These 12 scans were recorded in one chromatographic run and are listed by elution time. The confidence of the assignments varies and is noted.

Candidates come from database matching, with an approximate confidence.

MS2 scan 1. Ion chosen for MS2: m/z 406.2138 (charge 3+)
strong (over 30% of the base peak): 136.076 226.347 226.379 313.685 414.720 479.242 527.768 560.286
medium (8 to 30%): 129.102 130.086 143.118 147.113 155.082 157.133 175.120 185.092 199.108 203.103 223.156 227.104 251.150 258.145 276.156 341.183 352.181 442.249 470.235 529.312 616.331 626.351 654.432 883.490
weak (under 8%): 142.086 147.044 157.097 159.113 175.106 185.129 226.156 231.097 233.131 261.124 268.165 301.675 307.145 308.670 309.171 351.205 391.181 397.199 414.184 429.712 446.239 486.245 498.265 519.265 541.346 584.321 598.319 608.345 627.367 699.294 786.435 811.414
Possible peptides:
1. TTEPGIPKDEK isolated at M+2 - 99%
Peak labels: y5 616.331 | y1-H2O 129.102 | y1-NH3 130.086 | y8²⁺ 442.249 | b2 203.103 | y2 276.156 | b2-H2O 185.092 | y1 147.113 | y2-H2O 258.145 | y8 883.490 | a2 175.106 | y7 786.435 | y5²⁺ 13C 309.171 | y5²⁺ 308.670 | y5-H2O 598.319 | y3 391.181

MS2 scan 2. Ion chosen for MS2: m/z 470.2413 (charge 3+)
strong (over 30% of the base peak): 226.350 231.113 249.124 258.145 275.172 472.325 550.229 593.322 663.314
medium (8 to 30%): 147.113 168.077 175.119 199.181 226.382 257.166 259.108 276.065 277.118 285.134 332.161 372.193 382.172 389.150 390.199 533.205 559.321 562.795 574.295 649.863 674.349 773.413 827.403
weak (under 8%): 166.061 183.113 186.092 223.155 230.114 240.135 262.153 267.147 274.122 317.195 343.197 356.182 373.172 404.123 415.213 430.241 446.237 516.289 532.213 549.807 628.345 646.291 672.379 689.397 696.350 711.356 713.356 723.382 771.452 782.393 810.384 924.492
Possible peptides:
1. FHTQLAHGSPTGR - 85%
2. other - 15%
Peak labels: y1 175.119 | y6 574.295 | b2 285.134 | y11²⁺ 562.795 | y7²⁺ 356.182 | y4 430.241 | y7 711.356 | y8 782.393

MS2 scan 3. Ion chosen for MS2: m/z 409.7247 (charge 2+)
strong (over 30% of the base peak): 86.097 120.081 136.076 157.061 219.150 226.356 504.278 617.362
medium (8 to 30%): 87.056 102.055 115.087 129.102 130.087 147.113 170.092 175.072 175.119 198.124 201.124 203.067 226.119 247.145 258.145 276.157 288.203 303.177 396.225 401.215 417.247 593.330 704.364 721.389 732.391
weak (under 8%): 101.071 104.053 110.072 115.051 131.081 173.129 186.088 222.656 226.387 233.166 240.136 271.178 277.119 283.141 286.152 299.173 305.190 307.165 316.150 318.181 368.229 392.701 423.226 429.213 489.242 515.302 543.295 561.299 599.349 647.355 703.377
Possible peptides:
1. PQGLFEK - 99%
Peak labels: Imm-L/I 86.097 | Imm-F 120.081 | y5 593.330 | y1 147.113 | y1-H2O 129.102 | y6 721.389 | y6-NH3 704.364 | b2 226.119 | y1-NH3 130.087 | precursor-NH3²⁺ 401.215 | a2 198.124 | Imm-E 102.055 | y2-H2O 258.145 | y2 276.157 | b4 396.225 | b3 283.141 | y3 423.226 | y6-H2O 703.377 | Imm-Q 101.071 | internal QGL 299.173 | internal GLF 318.181 | b5 543.295 | a4 368.229 | a5 515.302

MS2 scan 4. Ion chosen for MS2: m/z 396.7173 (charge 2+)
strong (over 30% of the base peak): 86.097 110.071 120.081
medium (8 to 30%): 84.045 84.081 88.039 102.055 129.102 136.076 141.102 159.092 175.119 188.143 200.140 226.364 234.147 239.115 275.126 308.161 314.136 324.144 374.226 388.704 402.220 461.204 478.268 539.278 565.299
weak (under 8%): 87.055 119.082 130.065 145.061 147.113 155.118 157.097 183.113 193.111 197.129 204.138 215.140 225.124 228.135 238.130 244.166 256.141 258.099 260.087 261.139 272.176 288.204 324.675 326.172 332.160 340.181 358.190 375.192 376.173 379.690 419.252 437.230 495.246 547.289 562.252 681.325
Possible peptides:
1. NLSPFSK - 55%
2. other - 45%
Peak labels: Imm-L/I 86.097 | Imm-F 120.081 | a2 200.140 | y5 565.299 | y1-H2O 129.102 | y4 478.268 | y2 234.147 | Imm-K-NH3 84.081 | a1 87.055 | b2 228.135 | y1 147.113 | internal SPF 332.160 | y5-H2O 547.289

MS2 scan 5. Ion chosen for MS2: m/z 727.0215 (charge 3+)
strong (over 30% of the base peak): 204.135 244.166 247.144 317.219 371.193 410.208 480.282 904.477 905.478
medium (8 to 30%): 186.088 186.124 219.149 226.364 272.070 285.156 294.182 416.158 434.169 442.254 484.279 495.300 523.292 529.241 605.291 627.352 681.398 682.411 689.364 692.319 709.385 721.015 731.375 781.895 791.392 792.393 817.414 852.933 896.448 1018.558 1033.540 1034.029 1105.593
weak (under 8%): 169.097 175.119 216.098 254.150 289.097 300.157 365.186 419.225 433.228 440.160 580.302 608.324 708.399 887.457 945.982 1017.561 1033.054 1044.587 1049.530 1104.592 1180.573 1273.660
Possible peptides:
1. QC(+57.02)VSAATSTNDSFEIRPAPK - 90%
Peak labels: y2 244.166 | y17²⁺ 896.448 | y15²⁺ 817.414 | precursor-H2O³⁺ 721.015 | b2-NH3 272.070 | y14²⁺ 781.895 | y13²⁺ 731.375 | y16²⁺ 852.933 | b2 289.097 | y18²⁺ 945.982 | y9 1044.587 | y11 1273.660

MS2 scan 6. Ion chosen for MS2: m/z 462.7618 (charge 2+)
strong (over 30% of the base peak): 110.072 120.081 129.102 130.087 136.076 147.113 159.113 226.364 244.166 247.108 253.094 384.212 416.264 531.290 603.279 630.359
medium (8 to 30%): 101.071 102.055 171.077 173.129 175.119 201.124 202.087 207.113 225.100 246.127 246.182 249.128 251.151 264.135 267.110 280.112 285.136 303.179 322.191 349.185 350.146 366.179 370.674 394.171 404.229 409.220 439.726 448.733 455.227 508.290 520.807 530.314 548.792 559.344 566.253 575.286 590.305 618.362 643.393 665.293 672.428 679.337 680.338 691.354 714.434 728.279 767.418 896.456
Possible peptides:
1. DHLAELVK - 95%
Peak labels: Imm-H 110.072 | y1-H2O 129.102 | y1 147.113 | b2 253.094 | y1-NH3 130.087 | y6 672.428 | Imm-E 102.055 | b3 366.179 | b5 566.253 | b6 679.337 | y5 559.344 | y2 246.182 | a2 225.100

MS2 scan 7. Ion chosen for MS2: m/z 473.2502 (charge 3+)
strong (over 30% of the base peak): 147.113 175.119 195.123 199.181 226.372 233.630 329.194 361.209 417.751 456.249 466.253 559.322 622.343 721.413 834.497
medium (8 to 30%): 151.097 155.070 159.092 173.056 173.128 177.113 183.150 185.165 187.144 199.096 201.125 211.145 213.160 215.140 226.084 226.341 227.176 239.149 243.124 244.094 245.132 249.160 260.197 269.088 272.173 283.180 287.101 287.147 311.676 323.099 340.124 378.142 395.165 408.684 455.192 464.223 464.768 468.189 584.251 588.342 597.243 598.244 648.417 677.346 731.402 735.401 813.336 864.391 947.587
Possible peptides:
1. AGN(-17.03)NMLLVGVHGPR - 45%
2. AGNN(-17.03)MLLVGVHGPR - 30%
3. other - 25%
These differ only in where the modification sits.
Peak labels (top candidate): y6 622.343 | y7 721.413 | y8 834.497 | y4 466.253 | y8²⁺ 417.751 | y4²⁺ 233.630 | y7²⁺ 361.209 | y3 329.194 | y1 175.119 | internal LL-CO 199.181 | y6²⁺ 311.676 | internal LV-CO 185.165 | b4 340.124 | internal LL 227.176 | y9 947.587 | b4-NH3 323.099 | b6 584.251 | internal GN(-17.03)N 269.088 | internal LV 213.160 | y2 272.173 | b3 226.084 | internal ML 245.132

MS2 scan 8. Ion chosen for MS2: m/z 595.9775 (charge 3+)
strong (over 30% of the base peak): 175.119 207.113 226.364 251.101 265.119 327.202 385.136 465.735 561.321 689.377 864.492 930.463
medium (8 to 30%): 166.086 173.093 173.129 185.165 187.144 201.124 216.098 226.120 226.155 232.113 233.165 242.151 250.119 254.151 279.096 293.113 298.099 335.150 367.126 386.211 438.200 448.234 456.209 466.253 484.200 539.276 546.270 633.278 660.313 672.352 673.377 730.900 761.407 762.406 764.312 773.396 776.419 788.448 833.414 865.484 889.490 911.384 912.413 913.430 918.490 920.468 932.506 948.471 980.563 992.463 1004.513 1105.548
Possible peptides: not identified

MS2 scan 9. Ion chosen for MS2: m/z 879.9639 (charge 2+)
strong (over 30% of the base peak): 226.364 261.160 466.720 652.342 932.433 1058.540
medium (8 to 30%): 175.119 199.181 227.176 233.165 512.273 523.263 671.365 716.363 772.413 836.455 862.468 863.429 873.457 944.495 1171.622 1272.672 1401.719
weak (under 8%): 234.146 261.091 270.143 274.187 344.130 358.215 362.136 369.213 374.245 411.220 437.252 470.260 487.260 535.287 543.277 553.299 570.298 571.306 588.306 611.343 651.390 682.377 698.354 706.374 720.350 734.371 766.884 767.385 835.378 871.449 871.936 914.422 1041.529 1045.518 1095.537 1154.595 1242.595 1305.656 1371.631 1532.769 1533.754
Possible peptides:
1. LLMETLNATTPHYVR - 99%
Peak labels: y9 1058.540 | y5 671.365 | b2 227.176 | y7 873.457 | y10 1171.622 | y8 944.495 | y1 175.119 | y11 1272.672 | a2 199.181 | y6 772.413 | y12 1401.719 | y13 1532.769 | b13-H2O²⁺ 734.371 | y3 437.252 | b12-NH3 1305.656 | precursor-NH3²⁺ 871.449 | y13²⁺ 13C 767.385 | internal MET 362.136 | b3 358.215 | y2 274.187 | b5 588.306 | b4 487.260 | internal MET-H2O 344.130 | b5-H2O 570.298 | y13²⁺ 766.884 | y10-NH3 1154.595

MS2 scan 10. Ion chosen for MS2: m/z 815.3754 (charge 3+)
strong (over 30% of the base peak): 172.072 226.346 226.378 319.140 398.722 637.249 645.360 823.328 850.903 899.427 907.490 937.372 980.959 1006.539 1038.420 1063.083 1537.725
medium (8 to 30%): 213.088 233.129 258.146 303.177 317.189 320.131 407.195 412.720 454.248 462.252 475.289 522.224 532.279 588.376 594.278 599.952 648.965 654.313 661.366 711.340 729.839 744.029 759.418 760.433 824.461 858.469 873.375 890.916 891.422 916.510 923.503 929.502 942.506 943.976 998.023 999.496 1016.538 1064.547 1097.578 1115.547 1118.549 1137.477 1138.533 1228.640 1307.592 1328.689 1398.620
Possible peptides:
1. MTSYSYRQSSATSSFGGLGGGSVR isolated at M+1 - 45%
2. other - 55%
Peak labels: y17-NH3 1537.725 | y20²⁺ 980.959 | y7 645.360 | y6 532.279 | y9 759.418 | b3 320.131

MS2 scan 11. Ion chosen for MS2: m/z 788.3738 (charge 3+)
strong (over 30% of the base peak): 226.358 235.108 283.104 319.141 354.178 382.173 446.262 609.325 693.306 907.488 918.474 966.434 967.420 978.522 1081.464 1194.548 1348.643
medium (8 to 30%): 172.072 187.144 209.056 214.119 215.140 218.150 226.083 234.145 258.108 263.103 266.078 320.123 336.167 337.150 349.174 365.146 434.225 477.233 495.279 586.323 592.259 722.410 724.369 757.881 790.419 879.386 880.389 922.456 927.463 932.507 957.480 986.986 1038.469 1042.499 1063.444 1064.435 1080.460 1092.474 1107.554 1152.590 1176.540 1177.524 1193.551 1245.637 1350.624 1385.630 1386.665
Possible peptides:
1. DFQEETVKDYEAGQLYGLEK isolated at M+1 - 70%
2. other - 30%
Peak labels: a2 235.108 | y5 609.325 | y8 907.488 | y4 446.262 | y9 978.522 | y6 722.410 | b2 263.103 | b9 1092.474 | y10 1107.554

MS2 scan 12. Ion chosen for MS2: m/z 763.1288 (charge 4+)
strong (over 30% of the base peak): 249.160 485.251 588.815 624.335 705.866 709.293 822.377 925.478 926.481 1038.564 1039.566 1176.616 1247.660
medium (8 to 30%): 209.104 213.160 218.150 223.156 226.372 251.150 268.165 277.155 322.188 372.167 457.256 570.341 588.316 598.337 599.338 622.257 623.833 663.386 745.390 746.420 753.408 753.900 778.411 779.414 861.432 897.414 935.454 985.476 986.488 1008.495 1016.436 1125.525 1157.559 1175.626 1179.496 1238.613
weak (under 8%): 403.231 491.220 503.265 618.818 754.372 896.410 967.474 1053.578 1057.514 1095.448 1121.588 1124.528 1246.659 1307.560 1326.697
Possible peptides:
1. VLYDAEISQIHQSVTDTNVILSMDNSR isolated at M+1 - 55%
2. other - 45%
Peak labels: y7 822.377 | y6 709.293 | y8 935.454 | b2 213.160 | y5 622.257 | b19²⁺ 1057.514 | y4 491.220

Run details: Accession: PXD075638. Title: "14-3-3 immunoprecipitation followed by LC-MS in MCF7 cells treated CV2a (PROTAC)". Sample species: Homo sapiens. Conditions of this sample: strain: MCF7; material: cells; extract: pan-14-3-3 immunoprecipitation. Protease used: trypsin. For these measurements the instrument was Orbitrap Exploris 480 and fragmentation was done by HCD.